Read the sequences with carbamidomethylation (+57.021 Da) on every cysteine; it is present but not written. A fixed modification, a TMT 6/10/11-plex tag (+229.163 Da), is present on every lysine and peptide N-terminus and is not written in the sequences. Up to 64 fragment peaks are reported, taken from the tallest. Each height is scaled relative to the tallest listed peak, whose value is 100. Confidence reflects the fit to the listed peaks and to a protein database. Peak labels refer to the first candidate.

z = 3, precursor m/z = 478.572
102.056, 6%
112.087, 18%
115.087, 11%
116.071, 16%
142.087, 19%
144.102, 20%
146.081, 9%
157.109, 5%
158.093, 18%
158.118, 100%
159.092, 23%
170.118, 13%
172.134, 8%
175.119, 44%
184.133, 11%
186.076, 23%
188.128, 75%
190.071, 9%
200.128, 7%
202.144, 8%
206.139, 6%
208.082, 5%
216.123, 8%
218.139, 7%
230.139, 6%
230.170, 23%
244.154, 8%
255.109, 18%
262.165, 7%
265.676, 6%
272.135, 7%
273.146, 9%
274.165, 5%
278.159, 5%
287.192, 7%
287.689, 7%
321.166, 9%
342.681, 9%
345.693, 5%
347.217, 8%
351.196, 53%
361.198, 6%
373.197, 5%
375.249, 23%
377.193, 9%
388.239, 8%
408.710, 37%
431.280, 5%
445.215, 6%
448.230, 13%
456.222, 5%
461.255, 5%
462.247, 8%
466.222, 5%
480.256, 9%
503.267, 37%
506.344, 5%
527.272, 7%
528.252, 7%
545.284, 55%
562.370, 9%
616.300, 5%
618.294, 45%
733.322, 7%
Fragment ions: 112.087 [R-NH3 immonium] | 157.109 [y1-H2O] | 158.093 [y1-NH3] | 159.092 [W immonium] | 175.119 [y1] | 230.170 [whole tag] | 272.135 [internal-DR] | 273.146 [y4++] | 287.192 [b1] | 342.681 [y5-NH3++] | 351.196 [y5++] | 361.198 [y2] | 388.239 [b2] | 408.710 [y6++] | 445.215 [b6++] | 448.230 [y3] | 456.222 [internal-DRPS] | 466.222 [y7++] | 503.267 [b3] | 527.272 [y4-H2O] | 528.252 [y4-NH3] | 545.284 [y4] | 618.294 [b4] | 733.322 [b5]
Assignment: GTDDDRPSWR, secure
Chemical formula: C57[13C]4H93N18[15N]O21 | Backbone bonds with an ion: 9 of 9 | Precursor neutral mass: 1432.694 Da

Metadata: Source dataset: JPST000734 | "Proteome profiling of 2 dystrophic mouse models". Sample origin: Mus musculus. Protease used: trypsin. Data were collected with HCD fragmentation on Q Exactive.